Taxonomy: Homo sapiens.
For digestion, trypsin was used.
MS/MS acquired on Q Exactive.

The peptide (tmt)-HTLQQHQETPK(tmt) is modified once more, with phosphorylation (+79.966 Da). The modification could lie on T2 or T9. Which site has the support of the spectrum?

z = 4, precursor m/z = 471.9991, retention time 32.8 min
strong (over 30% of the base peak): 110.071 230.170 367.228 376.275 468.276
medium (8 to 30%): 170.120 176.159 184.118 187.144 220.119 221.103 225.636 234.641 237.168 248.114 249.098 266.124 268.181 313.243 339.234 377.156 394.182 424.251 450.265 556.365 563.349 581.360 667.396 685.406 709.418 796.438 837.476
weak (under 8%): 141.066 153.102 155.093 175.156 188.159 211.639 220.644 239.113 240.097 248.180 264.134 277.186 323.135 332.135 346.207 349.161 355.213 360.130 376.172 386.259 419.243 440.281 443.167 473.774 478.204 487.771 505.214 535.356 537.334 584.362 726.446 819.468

The evidence from b_2 at 468.276, b_3 at 581.360 and b_4 at 709.418 fits T9 and not T2. The modified residue is T9: (tmt)-HTLQQHQET(ph)PK(tmt).

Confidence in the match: high, 99%
Annotation: {"376.275": "y_1", "237.168": "y_2²⁺", "367.228": "b_1", "184.118": "b_1²⁺", "468.276": "b_2", "234.641": "b_2²⁺", "581.360": "b_3", "709.418": "b_4", "355.213": "b_4²⁺", "837.476": "b_5", "419.243": "b_5²⁺", "487.771": "b_6²⁺", "556.365": "y_3-H3PO4", "685.406": "y_4-H3PO4", "450.265": "b_2-H2O", "225.636": "b_2-H2O²⁺", "563.349": "b_3-H2O", "346.207": "b_4-H2O²⁺", "819.468": "b_5-H2O", "339.234": "a_1", "440.281": "a_2", "266.124": "QH internal", "394.182": "QQH internal", "110.071": "H immonium", "230.170": "whole tag"}